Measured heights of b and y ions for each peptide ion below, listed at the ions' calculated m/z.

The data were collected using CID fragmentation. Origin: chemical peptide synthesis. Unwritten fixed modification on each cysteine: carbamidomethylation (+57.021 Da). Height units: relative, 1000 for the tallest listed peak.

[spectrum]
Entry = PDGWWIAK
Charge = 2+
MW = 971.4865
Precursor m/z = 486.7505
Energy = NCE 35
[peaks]
{147.113, 60} y1,
{213.087, 230} b2,
{218.150, 190} y2,
{270.108, 70} b3,
{331.234, 110} y3,
{438.224, 40} y7++,
{456.188, 90} b4,
{517.313, 250} y4,
{642.267, 120} b5,
{703.393, 100} y5,
{755.351, 220} b6,
{760.414, 1000} y6,
{826.388, 130} b7,
{875.441, 720} y7

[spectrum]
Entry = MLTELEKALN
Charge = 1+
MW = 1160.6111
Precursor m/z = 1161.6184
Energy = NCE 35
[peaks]
{445.277, 30} y4,
{574.320, 20} y5,
{588.306, 40} b5,
{687.404, 20} y6,
{717.349, 120} b6,
{845.444, 110} b7,
{916.481, 640} b8,
{917.494, 40} y8,
{1029.565, 1000} b9,
{1030.578, 70} y9

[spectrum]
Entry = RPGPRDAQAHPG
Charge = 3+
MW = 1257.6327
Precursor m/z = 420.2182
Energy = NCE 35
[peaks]
{173.092, 190} y2,
{254.161, 60} b2,
{340.185, 30} b6++,
{426.210, 10} y8++,
{475.252, 40} b9++,
{503.247, 40} y10++,
{543.781, 1000} b10++,
{551.773, 20} y11++

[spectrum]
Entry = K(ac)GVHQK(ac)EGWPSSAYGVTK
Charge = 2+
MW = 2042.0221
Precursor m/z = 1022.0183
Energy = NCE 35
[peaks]
{327.203, 20} b3,
{347.229, 20} y3,
{404.250, 110} y4,
{464.262, 100} b4,
{567.314, 110} y5,
{567.788, 30} b9++,
{576.788, 10} y11++,
{592.320, 140} b5,
{616.315, 20} b10++,
{638.351, 70} y6,
{641.309, 20} y12++,
{659.831, 10} b11++,
{703.347, 20} b12++,
{725.383, 90} y7,
{726.362, 60} y13++,
{738.865, 30} b13++,
{762.426, 180} b6,
{790.391, 20} y14++,
{812.415, 80} y8,
{820.397, 40} b14++,
{848.908, 50} b15++,
{858.921, 420} y15++,
{891.468, 300} b7,
{898.442, 110} b16++,
{908.455, 60} y16++,
{909.468, 1000} y9,
{936.966, 40} y17++,
{948.490, 210} b8,
{948.966, 120} b17++,
{1095.547, 80} y10,
{1134.569, 980} b9,
{1152.568, 350} y11,
{1231.622, 60} b10,
{1281.611, 170} y12,
{1318.654, 20} b11,
{1405.686, 40} b12,
{1451.717, 170} y13,
{1476.723, 60} b13,
{1579.775, 100} y14,
{1639.786, 140} b14,
{1696.808, 30} b15,
{1795.876, 60} b16

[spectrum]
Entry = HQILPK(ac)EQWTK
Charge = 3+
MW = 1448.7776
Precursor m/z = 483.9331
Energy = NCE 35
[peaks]
{147.113, 50} y1,
{217.624, 10} y3++,
{246.650, 70} b4++,
{248.160, 110} y2,
{266.125, 50} b2,
{281.653, 40} y4++,
{295.176, 20} b5++,
{346.174, 50} y5++,
{379.209, 280} b3,
{380.229, 500} b6++,
{431.227, 90} y6++,
{434.240, 120} y3,
{444.751, 210} b7++,
{479.753, 160} y7++,
{492.293, 1000} b4,
{508.780, 20} b8++,
{536.295, 20} y8++,
{562.298, 210} y4,
{589.346, 40} b5,
{592.837, 20} y9++,
{601.819, 250} b9++,
{652.343, 350} b10++,
{656.867, 10} y10++,
{691.341, 560} y5,
{759.451, 60} b6,
{861.446, 80} y6,
{888.494, 10} b7,
{958.499, 210} y7,
{1016.552, 10} b8

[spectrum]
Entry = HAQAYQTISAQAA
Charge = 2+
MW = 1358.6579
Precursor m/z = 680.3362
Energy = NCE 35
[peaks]
{289.151, 40} y3,
{360.188, 10} y4,
{400.688, 20} b7++,
{408.199, 20} b4,
{447.220, 140} y5,
{457.230, 30} b8++,
{500.746, 40} b9++,
{536.265, 20} b10++,
{560.304, 50} y6,
{571.262, 110} b5,
{600.294, 110} b11++,
{635.812, 1000} b12++,
{661.352, 70} y7,
{699.321, 100} b6,
{789.410, 60} y8,
{800.369, 30} b7,
{913.453, 400} b8,
{952.473, 20} y9,
{1000.485, 50} b9,
{1071.522, 60} b10,
{1199.580, 10} b11

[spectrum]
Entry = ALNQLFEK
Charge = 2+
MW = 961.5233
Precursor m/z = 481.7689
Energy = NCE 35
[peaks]
{147.113, 40} y1,
{185.128, 230} b2,
{276.155, 90} y2,
{299.171, 40} b3,
{389.708, 230} y6++,
{423.224, 200} y3,
{427.230, 60} b4,
{446.250, 120} y7++,
{536.308, 150} y4,
{540.314, 100} b5,
{664.366, 140} y5,
{687.382, 70} b6,
{778.409, 1000} y6,
{816.425, 110} b7

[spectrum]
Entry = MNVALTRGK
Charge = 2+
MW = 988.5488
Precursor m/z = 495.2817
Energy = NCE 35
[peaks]
{204.134, 30} y2,
{246.091, 550} b2,
{287.687, 10} y5++,
{323.206, 20} y6++,
{345.159, 330} b3,
{360.235, 80} y3,
{372.740, 160} y7++,
{416.196, 130} b4,
{422.229, 10} b8++,
{429.761, 210} y8++,
{461.283, 370} y4,
{529.280, 40} b5,
{574.367, 450} y5,
{630.328, 30} b6,
{645.404, 1000} y6,
{744.473, 490} y7,
{786.429, 90} b7,
{843.451, 60} b8,
{858.516, 90} y8

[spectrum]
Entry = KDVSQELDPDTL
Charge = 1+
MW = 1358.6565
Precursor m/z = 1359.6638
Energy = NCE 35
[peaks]
{558.288, 10} b5,
{687.331, 50} b6,
{800.415, 100} b7,
{802.383, 10} y7,
{915.442, 1000} b8,
{1127.521, 200} b10,
{1228.569, 110} b11

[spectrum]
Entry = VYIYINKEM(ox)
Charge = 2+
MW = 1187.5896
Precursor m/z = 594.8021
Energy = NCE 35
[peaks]
{263.139, 590} b2,
{295.096, 40} y2,
{376.223, 350} b3,
{423.191, 110} y3,
{463.736, 290} y7++,
{512.279, 40} b8++,
{537.234, 600} y4,
{539.286, 240} b4,
{545.268, 70} y8++,
{650.318, 570} y5,
{652.370, 280} b5,
{766.413, 60} b6,
{813.381, 1000} y6,
{894.508, 60} b7,
{926.465, 690} y7,
{1023.551, 200} b8,
{1089.529, 10} y8

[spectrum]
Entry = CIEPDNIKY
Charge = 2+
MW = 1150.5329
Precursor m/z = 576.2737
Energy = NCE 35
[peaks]
{182.081, 250} y1,
{274.122, 375} b2,
{310.176, 375} y2,
{403.165, 625} b3,
{485.737, 1000} b8++,
{537.303, 250} y4,
{749.383, 1000} y6,
{842.371, 500} b7,
{878.425, 625} y7,
{970.466, 250} b8

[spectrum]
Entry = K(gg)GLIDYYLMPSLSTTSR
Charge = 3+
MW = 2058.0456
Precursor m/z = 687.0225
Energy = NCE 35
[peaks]
{262.151, 20} y2,
{363.199, 30} y3,
{402.716, 10} b6++,
{413.251, 10} b3,
{424.727, 460} y8++,
{464.246, 90} y4,
{484.248, 30} b7++,
{490.247, 120} y9++,
{526.335, 90} b4,
{540.790, 340} b8++,
{546.790, 30} y10++,
{551.278, 190} y5,
{606.310, 460} b9++,
{628.321, 60} y11++,
{641.362, 30} b5,
{654.836, 40} b10++,
{664.362, 80} y6,
{698.352, 10} b11++,
{751.394, 70} y7,
{754.895, 120} b12++,
{798.411, 100} b13++,
{804.425, 40} b6,
{848.447, 1000} y8,
{899.458, 60} b15++,
{908.961, 10} y16++,
{942.974, 20} b16++,
{967.488, 70} b7,
{979.488, 80} y9,
{1080.572, 130} b8,
{1092.572, 10} y10,
{1211.613, 180} b9

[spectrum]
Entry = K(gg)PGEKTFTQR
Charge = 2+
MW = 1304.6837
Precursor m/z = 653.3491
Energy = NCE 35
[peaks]
{303.178, 20} y2,
{340.198, 510} b2,
{390.722, 20} y6++,
{397.219, 30} b3,
{404.225, 90} y3,
{483.754, 140} y8++,
{502.264, 10} b8++,
{526.262, 260} b4,
{532.280, 410} y9++,
{551.294, 140} y4,
{566.293, 10} b9++,
{755.405, 10} b6,
{780.436, 310} y6,
{902.473, 40} b7,
{909.479, 140} y7,
{966.500, 1000} y8,
{1003.521, 30} b8,
{1063.553, 210} y9,
{1131.579, 40} b9